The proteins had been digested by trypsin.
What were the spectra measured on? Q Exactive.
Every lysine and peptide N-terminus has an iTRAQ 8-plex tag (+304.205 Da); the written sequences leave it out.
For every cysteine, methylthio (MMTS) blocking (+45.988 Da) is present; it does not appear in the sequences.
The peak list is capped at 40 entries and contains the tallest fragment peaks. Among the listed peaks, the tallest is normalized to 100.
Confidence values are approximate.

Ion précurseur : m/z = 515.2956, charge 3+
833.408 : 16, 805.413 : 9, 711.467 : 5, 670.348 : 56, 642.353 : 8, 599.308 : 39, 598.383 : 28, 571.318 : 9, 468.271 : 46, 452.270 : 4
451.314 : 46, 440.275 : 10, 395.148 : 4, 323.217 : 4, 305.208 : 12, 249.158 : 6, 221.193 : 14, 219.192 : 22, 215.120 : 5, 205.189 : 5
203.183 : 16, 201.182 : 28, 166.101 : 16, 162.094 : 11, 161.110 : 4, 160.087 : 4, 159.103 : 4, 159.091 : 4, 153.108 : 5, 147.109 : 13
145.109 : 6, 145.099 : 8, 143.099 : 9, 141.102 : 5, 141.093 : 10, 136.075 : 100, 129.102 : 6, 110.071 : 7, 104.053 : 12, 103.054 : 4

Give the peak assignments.
  451.314 y1 +K
  598.383 y2 +F
  711.467 y3 +L
  468.271 b1 +Y
  599.308 b2 +M
  670.348 b3 +A
  833.408 b4 +Y
  440.275 a1
  571.318 a2
  642.353 a3
  805.413 a4
  104.053 immonium M
  136.075 immonium Y
  305.208 cleaved tag

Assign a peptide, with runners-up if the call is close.
1. YMAYLFK (99%)

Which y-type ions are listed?
y1, y2 and y3.

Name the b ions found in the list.
b1, b2, b3 and b4.

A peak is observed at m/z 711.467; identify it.
Assignment for m/z 711.467: y3, i.e. the last 3 residues (LFK), charge 1+.